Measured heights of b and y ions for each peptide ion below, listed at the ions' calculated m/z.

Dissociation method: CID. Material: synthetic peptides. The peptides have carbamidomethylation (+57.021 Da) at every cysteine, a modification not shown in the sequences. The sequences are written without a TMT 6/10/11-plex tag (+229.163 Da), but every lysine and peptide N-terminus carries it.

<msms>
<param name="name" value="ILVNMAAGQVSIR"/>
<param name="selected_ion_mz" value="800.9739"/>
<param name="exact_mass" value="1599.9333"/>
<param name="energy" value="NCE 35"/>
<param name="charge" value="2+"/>
<mz_values>288.2030 343.2543 375.2350 401.2325 456.3383 474.3035 523.7742 555.4067 573.3084 602.3621 629.8505 659.3835 669.4497 730.4206 871.5273 932.4982 942.5644 999.5859 1046.5411 1127.6444 1145.6095 1226.7129 1258.6936 1313.7449 1426.8290</mz_values>
<intensity_values>1 59 6 8 67 7 1 53 2 4 1 25 54 28 32 26 28 9 92 18 67 18 100 7 6</intensity_values>
<assignment>"y(2)" "b(1)" "y(3)" "y(8) 2+" "b(2)" "y(4)" "y(10) 2+" "b(3)" "y(11) 2+" "y(5)" "y(12) 2+" "y(6)" "b(4)" "y(7)" "b(6)" "y(9)" "b(7)" "b(8)" "y(10)" "b(9)" "y(11)" "b(10)" "y(12)" "b(11)" "b(12)"</assignment>
</msms>

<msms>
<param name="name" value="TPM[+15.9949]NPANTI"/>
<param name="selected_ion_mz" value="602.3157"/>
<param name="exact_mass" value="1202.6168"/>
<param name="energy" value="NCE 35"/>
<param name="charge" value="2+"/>
<mz_values>233.1496 331.2179 347.1925 515.2824 575.3060 629.3253 689.3490 857.4388 873.4135 971.4818</mz_values>
<intensity_values>27 20 13 80 20 13 100 40 27 73</intensity_values>
<assignment>"y(2)" "b(1)" "y(3)" "y(5)" "b(3)" "y(6)" "b(4)" "b(6)" "y(8)" "b(7)"</assignment>
</msms>